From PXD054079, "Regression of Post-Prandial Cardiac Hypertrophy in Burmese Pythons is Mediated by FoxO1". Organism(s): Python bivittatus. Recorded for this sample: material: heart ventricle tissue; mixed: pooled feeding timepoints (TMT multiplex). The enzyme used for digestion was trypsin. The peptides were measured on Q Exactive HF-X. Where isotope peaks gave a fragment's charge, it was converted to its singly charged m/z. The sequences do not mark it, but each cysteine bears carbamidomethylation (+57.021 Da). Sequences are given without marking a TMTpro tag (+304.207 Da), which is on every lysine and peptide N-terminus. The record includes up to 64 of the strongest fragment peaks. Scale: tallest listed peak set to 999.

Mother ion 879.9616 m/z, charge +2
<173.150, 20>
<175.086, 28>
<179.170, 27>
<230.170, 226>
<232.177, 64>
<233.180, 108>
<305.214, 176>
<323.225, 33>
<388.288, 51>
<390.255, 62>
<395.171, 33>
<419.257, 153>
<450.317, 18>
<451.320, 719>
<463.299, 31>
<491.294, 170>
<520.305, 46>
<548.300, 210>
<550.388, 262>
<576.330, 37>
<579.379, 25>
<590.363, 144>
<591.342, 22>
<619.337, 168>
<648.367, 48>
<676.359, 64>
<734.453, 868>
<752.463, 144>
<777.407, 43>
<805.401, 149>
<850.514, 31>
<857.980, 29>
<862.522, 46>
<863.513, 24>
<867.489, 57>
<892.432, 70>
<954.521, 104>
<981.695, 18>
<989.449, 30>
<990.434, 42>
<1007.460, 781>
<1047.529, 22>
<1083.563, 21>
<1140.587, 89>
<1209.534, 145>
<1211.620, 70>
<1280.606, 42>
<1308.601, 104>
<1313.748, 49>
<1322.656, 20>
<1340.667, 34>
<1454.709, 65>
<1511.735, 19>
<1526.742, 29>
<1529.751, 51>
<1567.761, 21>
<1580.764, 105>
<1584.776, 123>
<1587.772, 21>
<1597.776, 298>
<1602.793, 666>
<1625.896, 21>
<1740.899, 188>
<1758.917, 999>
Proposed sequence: NEAGESDW(ox)VK
Probability correct: 90%
Alternatives: none
Modified residues: oxidation on W8; Precursor mass error: +0.3 ppm; Cleavages seen: 9 of 9; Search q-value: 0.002; Taxon: Python bivittatus
Marked peaks: intact tag = 305.214; b1 = 419.257; y1 = 451.320; a2 = 520.305; b2 = 548.300; y2 = 550.388; a3 = 591.342; b3 = 619.337; a4 = 648.367; b4 = 676.359; y3-H2O = 734.453; y3 = 752.463; a5 = 777.407; b5 = 805.401; y4 = 867.489; b6 = 892.432; y5 = 954.521; b7-H2O = 989.449; b7-NH3 = 990.434; b7 = 1007.460; y6 = 1083.563; y7 = 1140.587; b8 = 1209.534; y8 = 1211.620; a9 = 1280.606; b9 = 1308.601; y9-H2O = 1322.656; y9 = 1340.667; prec = 1758.917